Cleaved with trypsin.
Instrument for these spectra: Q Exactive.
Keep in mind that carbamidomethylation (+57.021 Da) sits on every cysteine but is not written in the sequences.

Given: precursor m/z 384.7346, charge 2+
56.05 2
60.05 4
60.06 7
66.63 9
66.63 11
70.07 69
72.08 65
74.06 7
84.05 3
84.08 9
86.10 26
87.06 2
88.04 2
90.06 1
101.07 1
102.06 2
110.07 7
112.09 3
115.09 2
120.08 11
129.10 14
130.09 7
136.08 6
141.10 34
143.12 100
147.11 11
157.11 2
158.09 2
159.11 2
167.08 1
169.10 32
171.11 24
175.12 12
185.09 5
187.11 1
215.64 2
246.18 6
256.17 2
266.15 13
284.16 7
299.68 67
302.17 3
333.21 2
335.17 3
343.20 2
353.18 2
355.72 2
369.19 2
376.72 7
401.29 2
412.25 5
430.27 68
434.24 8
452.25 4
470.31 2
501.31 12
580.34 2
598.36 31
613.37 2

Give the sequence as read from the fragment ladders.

For precursor m/z 384.7346 and charge 2+: neutral mass 767.455 Da.

y ions read from the C-terminal end; the starting point is water plus a proton (19.018):
y1 147.11: +128.09 = K
y2 246.18: +99.07 = V
y3 333.21: +87.03 = S
y4 430.27: +97.06 = P
y5 501.31: +71.04 = A
y6 598.36: +97.05 = P
Last y ion to MH+: 170.10 = a gap, perhaps A + V, or G + L/I

What the steps support is (170.10 Da)PAPSVK; they leave the rest open.

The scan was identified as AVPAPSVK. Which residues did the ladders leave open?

170.10 = AV (calculated 170.106)
Its calculated mass is 767.454 Da, and the precursor gives 767.455.

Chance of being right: 99%
Labelled peaks: 60.05 is S immonium, 70.07 is P immonium, 72.08 is V immonium, 84.08 is K-NH3 immonium, 129.10 is y1-H2O, 130.09 is y1-NH3, 141.10 is PA-CO internal, 143.12 is a2, 147.11 is y1, 159.11 is SV-CO internal, 167.08 is PS-H2O internal, 169.10 is PA internal, 171.11 is b2, 185.09 is PS internal, 187.11 is SV internal, 215.64 is y4²⁺, 246.18 is y2, 266.15 is PAP internal, 284.16 is PSV internal, 299.68 is y6²⁺, 333.21 is y3, 353.18 is PAPS internal, 412.25 is y4-H2O, 430.27 is y4, 452.25 is PAPSV internal, 501.31 is y5, 580.34 is y6-H2O, 598.36 is y6